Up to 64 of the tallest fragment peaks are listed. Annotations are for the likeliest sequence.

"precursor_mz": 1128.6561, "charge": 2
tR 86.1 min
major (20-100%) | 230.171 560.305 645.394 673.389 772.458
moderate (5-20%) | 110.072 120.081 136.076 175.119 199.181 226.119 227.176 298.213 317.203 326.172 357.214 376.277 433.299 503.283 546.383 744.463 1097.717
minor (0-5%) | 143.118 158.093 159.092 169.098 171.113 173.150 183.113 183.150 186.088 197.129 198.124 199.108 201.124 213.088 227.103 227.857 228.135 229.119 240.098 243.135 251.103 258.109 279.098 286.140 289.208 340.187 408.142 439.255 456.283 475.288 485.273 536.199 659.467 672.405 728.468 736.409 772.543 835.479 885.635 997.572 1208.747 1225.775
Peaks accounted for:
mz,ion
376.28,y1
433.30,y2
546.38,y3
659.47,y4
885.64,y6
1097.72,y8
1225.78,y9
227.18,b2
298.21,b3
1208.75,y9-NH3
199.18,a2
136.08,immonium Y
230.17,cleaved tag
Top hit: LLAVDYEQVQPDILILGK(+229.16)
Posterior probability: 0.90
Modifications: a TMT 6/10/11-plex tag on K18 | Formula: C102[13C]4H175N22[15N]O30 | Monoisotopic mass: 2255.2980 Da | Error: -0.1 ppm | Backbone bonds with an ion: 9 of 17 | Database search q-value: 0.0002 | From protein: Ornithine aminotransferase, mitochondrial (Oat, Q9VW26)

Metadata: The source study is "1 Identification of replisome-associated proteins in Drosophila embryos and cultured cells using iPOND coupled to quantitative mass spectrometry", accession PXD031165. The sample was sourced from Drosophila melanogaster. Conditions of this sample: extract: iPOND streptavidin pull-down of EdU-labelled nascent chromatin; multiplexed conditions: EdU pulse and thymidine chase replicates. The protease used was trypsin. Fragment ions were generated by HCD.